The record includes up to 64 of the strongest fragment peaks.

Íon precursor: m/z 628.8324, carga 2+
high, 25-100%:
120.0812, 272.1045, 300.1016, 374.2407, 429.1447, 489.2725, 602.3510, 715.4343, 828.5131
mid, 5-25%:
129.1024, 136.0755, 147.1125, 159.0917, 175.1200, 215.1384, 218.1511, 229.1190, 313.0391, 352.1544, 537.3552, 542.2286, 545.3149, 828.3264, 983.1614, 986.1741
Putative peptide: C[Pyro-carbamidomethyl]GVELLLDGVAK (confidence 0.70)
Precursor neutral mass: 1255.650 Da
Explained peaks:
129.10: y1-H2O
147.11: y1
218.15: y2
229.12: internal VE
272.10: a3
300.10: b3
374.24: y4
429.14: b4
489.27: y5
542.23: b5
602.35: y6
715.43: y7
828.51: y8

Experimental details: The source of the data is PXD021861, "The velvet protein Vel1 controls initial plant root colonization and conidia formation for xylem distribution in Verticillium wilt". Biological source: Verticillium dahliae JR2. The proteins were cleaved with trypsin. Acquisition instrument: Q Exactive HF. Fragment peaks have been charge-reduced to 1+ wherever their charge could be determined.